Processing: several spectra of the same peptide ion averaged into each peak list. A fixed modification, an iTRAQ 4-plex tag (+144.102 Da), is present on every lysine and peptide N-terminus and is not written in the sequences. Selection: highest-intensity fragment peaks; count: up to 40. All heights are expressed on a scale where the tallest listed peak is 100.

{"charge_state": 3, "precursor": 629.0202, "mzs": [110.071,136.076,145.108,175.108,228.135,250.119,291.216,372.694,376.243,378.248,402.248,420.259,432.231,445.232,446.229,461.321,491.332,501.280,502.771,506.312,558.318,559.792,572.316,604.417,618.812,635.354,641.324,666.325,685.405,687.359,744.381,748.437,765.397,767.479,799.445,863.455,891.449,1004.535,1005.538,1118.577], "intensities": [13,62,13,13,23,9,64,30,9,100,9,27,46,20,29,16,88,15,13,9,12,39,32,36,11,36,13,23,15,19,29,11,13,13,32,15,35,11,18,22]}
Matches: {"YHLEGFLNYLISK": "99%"}
Cleavages seen: 11 of 12
Order not shown by the fragments: Y1-H2
Labelled peaks: y1 at 291.216; y2 at 378.248; y3 at 491.332; y4 at 604.417; y5 at 767.479; b2 at 445.232; b3 at 558.318; b4 at 687.359; b5 at 744.381; b5++ at 372.694; b6 at 891.449; b6++ at 446.229; b7 at 1004.535; b7++ at 502.771; b8 at 1118.577; b8++ at 559.792; b9++ at 641.324; a6 at 863.455; int(LN) at 228.135; int(GFLN) at 432.231; H immonium at 110.071; Y immonium at 136.076; whole tag at 145.108

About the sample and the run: Sample origin: Plasmodium falciparum. Acquired with HCD fragmentation.